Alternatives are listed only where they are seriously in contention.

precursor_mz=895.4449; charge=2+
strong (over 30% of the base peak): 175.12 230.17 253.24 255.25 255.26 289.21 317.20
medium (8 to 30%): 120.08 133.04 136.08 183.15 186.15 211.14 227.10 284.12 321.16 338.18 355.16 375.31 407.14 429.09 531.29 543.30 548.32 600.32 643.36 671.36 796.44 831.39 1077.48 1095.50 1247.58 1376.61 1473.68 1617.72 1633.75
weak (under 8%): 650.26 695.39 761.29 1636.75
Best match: (+229.16)-SPEGAC(+57.02)YTFPIYR
Posterior probability: 99%
Other candidates: none
Mods: a TMT 6/10/11-plex tag on the N-terminus and carbamidomethylation on C6
Precursor mass error: +2.5 ppm
Bonds covered: 10 of 12
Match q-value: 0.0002
From protein: Arachidonate 15-lipoxygenase B-like (A0A3Q2GQK1)
Position in protein: 93-105
Protein's organism: Cyprinodon variegatus
Assigned peaks:
cleaved tag	230.17
a1	289.21
b1	317.20
y1	175.12
y12	1473.68
imm Y	136.08
b6	831.39
y4	548.32
b5	671.36
y10	1247.58
y2-NH3	321.16
y4-NH3	531.29
PI internal	211.14
imm F	120.08
PI-CO internal	183.15
b8	1095.50
b4	600.32
PEG internal	284.12
imm C(cam)	133.04
PEGA internal	355.16
y6	796.44
PE internal	227.10
a5	643.36
y2	338.18
b3	543.30
b8-H2O	1077.48
y5	695.39

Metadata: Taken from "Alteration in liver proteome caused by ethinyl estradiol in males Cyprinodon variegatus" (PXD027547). Taxon: Cyprinodon variegatus. Recorded for this sample: run type: fraction series; material: liver; sex: male; TMT mix: 5 ethinyl estradiol 100 ng/L pools and 5 solvent control (DMSO) pools; time: 7 days exposure. enzyme=trypsin. Data acquired on LTQ Orbitrap Elite.